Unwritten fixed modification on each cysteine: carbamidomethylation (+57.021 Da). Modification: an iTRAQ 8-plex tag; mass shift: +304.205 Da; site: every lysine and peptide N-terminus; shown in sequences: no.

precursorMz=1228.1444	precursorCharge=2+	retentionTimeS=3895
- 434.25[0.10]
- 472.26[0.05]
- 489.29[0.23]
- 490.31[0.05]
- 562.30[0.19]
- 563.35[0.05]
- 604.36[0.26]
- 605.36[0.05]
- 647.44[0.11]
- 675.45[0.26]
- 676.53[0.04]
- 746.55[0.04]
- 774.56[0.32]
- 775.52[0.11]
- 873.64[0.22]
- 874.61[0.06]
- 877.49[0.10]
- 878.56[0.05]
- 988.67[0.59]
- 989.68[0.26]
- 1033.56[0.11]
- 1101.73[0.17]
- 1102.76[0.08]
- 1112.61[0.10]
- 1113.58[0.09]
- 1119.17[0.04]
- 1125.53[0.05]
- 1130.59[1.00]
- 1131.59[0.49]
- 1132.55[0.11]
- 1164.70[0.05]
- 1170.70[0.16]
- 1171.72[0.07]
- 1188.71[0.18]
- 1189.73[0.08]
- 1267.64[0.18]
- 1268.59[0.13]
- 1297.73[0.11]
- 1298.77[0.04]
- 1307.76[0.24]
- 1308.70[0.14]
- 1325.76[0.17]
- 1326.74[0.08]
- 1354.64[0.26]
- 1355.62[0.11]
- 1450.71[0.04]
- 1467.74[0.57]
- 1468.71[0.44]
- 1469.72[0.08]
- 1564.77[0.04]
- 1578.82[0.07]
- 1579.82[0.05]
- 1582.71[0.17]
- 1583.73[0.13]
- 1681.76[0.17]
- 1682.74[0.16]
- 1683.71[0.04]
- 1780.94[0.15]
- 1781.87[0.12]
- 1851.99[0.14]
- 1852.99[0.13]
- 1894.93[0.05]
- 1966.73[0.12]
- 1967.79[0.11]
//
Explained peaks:
- y4, 489.29
- y5, 604.36
- y8, 877.49
- y10, 1033.56
- y11, 1130.59
- y12, 1267.64
- y13, 1354.64
- y14, 1467.74
- y15, 1582.71
- y16, 1681.76
- y17, 1780.94
- b1, 434.25
- b2, 562.30
- b3, 675.45
- b4, 774.56
- b5, 873.64
- b6, 988.67
- b7, 1101.73
- b8, 1188.71
- b9, 1325.76
- b12, 1578.82
- b15, 1851.99
- y4-NH3, 472.26
- y11-H2O, 1112.61
- y14-NH3, 1450.71
- y15-H2O, 1564.77
- b8-H2O, 1170.70
- b9-H2O, 1307.76
- a3, 647.44
- a4, 746.55
- a9, 1297.73
- y4 M+1, 490.31
- b2 M+1, 563.35
- y5 M+1, 605.36
- b3 M+1, 676.53
- b4 M+1, 775.52
- b5 M+1, 874.61
- y8 M+1, 878.56
- b6 M+1, 989.68
- b7 M+1, 1102.76
- y11 M+1, 1131.59
- b8 M+1, 1189.73
- y12 M+1, 1268.59
- b9 M+1, 1326.74
- y13 M+1, 1355.62
- y14 M+1, 1468.71
- b12 M+1, 1579.82
- y15 M+1, 1583.73
- y16 M+1, 1682.74
- y17 M+1, 1781.87
- b15 M+1, 1852.99
Matches: {"EQIVVDLSHPGVSADDQVSR": "90%"}
Monoisotopic mass: 2454.2657 Da
Share of listed intensity explained: 90%
Backbone bonds with an ion: 13 of 19
Measured neutral mass: 2454.274 Da
Order taken from the database: G11-V12, S13-D15, Q17-R20

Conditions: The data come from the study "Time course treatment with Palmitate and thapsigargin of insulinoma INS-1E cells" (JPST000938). Sample: Rattus rattus. Sample conditions: material: INS-1E insulinoma cells; strain: INS-1E. The proteins underwent trypsin digestion. Acquired on LTQ Orbitrap Velos with CID. Low-resolution MS/MS; allow 0.5 m/z on fragment masses.